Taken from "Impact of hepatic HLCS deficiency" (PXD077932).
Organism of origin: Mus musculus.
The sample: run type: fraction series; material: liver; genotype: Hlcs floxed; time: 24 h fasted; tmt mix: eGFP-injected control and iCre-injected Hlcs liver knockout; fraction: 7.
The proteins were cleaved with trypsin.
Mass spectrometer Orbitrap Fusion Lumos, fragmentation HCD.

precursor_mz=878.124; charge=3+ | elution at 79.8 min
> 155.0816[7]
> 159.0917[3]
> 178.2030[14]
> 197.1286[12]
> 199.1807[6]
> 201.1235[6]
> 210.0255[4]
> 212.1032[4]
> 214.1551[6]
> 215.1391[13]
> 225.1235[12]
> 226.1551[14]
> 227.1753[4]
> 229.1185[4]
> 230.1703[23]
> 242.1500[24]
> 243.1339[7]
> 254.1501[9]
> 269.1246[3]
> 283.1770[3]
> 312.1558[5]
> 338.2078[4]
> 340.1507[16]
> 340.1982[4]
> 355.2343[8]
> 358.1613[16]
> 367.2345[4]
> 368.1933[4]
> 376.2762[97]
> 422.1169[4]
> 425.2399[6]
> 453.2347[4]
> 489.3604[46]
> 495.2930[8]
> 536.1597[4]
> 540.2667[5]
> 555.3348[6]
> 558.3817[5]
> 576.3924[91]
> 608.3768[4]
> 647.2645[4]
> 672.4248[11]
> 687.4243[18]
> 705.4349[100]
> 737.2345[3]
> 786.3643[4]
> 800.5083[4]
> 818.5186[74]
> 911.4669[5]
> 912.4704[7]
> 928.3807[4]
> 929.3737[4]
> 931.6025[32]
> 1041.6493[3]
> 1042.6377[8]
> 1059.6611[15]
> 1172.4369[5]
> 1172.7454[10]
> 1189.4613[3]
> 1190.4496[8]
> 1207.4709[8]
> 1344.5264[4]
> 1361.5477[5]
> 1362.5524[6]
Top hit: ELDLSNNC[+57.0215]M[+15.9949]GGPGVLQLLESLK[+229.1629] - 99%
Molecular formula: C109[13C]4H191N28[15N]O38S2
Monoisotopic mass: 2631.3451 Da
Backbone bonds with an ion: 13 of 21
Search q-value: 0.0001
From protein: Ribonuclease inhibitor (Rnh1, Q91VI7)
Measured neutral mass: 2631.350 Da
Peak identities:
> 155.0816[7] "internal GP"
> 159.0917[3] "unassigned"
> 178.2030[14] "unassigned"
> 197.1286[12] "unassigned"
> 199.1807[6] "internal LL-CO"
> 201.1235[6] "internal LS"
> 210.0255[4] "unassigned"
> 212.1032[4] "internal GGP"
> 214.1551[6] "internal LQ-CO"
> 215.1391[13] "a2+"
> 225.1235[12] "b2-H2O+"
> 226.1551[14] "unassigned"
> 227.1753[4] "internal LL"
> 229.1185[4] "internal LD"
> 230.1703[23] "tag ion"
> 242.1500[24] "internal LQ"
> 243.1339[7] "b2+"
> 254.1501[9] "internal PGV"
> 269.1246[3] "internal GGPG"
> 283.1770[3] "unassigned"
> 312.1558[5] "unassigned"
> 338.2078[4] "unassigned"
> 340.1507[16] "b3-H2O+"
> 340.1982[4] "unassigned"
> 355.2343[8] "internal LQL"
> 358.1613[16] "b3+"
> 367.2345[4] "internal PGVL"
> 368.1933[4] "unassigned"
> 376.2762[97] "y1+"
> 422.1169[4] "internal NC[+57.0215]M[+15.9949]"
> 425.2399[6] "unassigned"
> 453.2347[4] "b4-H2O+"
> 489.3604[46] "y2+"
> 495.2930[8] "internal PGVLQ"
> 536.1597[4] "internal NNC[+57.0215]M[+15.9949]"
> 540.2667[5] "b5-H2O+"
> 555.3348[6] "unassigned"
> 558.3817[5] "y3-H2O+"
> 576.3924[91] "y3+"
> 608.3768[4] "internal PGVLQL"
> 647.2645[4] "unassigned"
> 672.4248[11] "unassigned"
> 687.4243[18] "y4-H2O+"
> 705.4349[100] "y4+"
> 737.2345[3] "unassigned"
> 786.3643[4] "b7+"
> 800.5083[4] "y5-H2O+"
> 818.5186[74] "y5+"
> 911.4669[5] "unassigned"
> 912.4704[7] "unassigned"
> 928.3807[4] "b8-H2O+"
> 929.3737[4] "b8-NH3+"
> 931.6025[32] "y6+"
> 1041.6493[3] "y7-H2O+"
> 1042.6377[8] "y7-NH3+"
> 1059.6611[15] "y7+"
> 1172.4369[5] "unassigned"
> 1172.7454[10] "y8+"
> 1189.4613[3] "b11-H2O+"
> 1190.4496[8] "b11-NH3+"
> 1207.4709[8] "b11+"
> 1344.5264[4] "b13-NH3+"
> 1361.5477[5] "b13+"
> 1362.5524[6] "b13+ iso1"